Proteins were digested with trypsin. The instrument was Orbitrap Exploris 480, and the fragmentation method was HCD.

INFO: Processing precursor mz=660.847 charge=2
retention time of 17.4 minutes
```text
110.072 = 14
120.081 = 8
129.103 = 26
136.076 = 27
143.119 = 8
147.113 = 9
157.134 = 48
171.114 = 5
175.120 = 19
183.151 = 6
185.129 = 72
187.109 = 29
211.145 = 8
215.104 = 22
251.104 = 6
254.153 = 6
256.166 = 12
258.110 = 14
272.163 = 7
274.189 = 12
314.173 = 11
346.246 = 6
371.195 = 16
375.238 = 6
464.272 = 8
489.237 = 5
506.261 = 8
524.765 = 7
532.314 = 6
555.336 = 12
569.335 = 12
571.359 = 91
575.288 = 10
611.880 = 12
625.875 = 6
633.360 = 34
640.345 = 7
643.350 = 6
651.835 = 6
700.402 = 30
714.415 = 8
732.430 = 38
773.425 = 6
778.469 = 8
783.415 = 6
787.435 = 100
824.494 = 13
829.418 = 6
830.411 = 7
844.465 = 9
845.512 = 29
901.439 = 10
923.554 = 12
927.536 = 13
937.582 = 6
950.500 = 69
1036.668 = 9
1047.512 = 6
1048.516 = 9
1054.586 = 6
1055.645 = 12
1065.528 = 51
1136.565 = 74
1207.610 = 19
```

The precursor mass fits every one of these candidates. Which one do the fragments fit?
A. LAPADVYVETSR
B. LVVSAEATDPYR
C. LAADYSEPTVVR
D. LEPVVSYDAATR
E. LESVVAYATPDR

Option: C; peptide: LAADYSEPTVVR.

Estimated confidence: very strong, 99%
Assigned peaks:
- imm. Y, 136.076
- a2, 157.134
- y1, 175.120
- b2, 185.129
- int. YS, 251.104
- b3, 256.166
- int. AAD, 258.110
- y2, 274.189
- b4, 371.195
- y5, 571.359
- y6, 700.402
- y7, 787.435
- y8, 950.500
- b10, 1047.512
- y9, 1065.528
- y10, 1136.565
- y11, 1207.610
Probably co-isolated: DVVLKKEDPLLVTADKAK [z=3] - y1 147.113, b2 215.104, b3 314.173, y3 346.246, y5 532.314, y6 633.360, y7 732.430, y8 845.512, y10 1055.645